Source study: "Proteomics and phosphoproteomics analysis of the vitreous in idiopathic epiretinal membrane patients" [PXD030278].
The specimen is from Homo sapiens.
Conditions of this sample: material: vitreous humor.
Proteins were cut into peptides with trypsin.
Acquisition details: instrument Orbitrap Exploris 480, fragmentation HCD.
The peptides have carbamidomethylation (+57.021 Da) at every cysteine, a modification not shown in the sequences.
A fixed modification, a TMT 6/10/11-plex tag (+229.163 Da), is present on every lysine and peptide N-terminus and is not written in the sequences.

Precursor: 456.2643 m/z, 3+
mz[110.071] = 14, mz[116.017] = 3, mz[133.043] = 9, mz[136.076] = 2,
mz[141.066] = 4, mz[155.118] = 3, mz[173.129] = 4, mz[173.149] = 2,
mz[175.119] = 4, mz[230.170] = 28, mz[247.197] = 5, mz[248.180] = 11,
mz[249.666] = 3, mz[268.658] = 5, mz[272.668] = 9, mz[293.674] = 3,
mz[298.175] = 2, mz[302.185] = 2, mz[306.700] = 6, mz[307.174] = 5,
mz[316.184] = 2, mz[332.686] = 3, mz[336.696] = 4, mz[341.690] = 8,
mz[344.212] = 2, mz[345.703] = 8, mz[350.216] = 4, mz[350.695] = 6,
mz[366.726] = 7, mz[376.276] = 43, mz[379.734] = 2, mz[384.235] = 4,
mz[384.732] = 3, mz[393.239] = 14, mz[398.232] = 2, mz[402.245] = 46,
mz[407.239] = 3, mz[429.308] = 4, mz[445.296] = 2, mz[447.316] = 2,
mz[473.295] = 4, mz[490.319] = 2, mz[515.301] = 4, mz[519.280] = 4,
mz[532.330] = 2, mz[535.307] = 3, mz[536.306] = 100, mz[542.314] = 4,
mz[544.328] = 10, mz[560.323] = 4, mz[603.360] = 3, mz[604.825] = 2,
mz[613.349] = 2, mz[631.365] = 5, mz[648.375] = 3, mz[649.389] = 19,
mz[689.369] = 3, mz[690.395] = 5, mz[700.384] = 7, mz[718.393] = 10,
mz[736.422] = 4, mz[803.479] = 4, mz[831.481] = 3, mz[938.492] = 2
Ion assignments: 376.276 (y1); 536.306 (y2); 268.658 (y2^2); 649.389 (y3); 736.422 (y4); 344.212 (b1); 631.365 (b3); 316.184 (b3^2); 718.393 (b4); 831.481 (b5); 519.280 (y2-17); 613.349 (b3-18); 307.174 (b3-18^2); 700.384 (b4-18); 350.695 (b4-18^2); 407.239 (b5-18^2); 603.360 (a3); 690.395 (a4); 803.479 (a5); 133.043 (imm C(cam)); 230.170 (cleaved tag)
Best hit: NRMSLCK
Probability correct: 85%
Other possibilities: something unlisted, probability 15%
Monoisotopic mass: 1365.7627 Da
Explained intensity: 54%
Cleavages seen: 5 of 6
Source protein: Latent-transforming growth factor beta-binding protein 1 (LTBP1, Q14766)
Residues: 1671-1677
Organism: Homo sapiens
Peptide ends: one end was not made by the enzyme
Order not shown by the fragments: R2-M3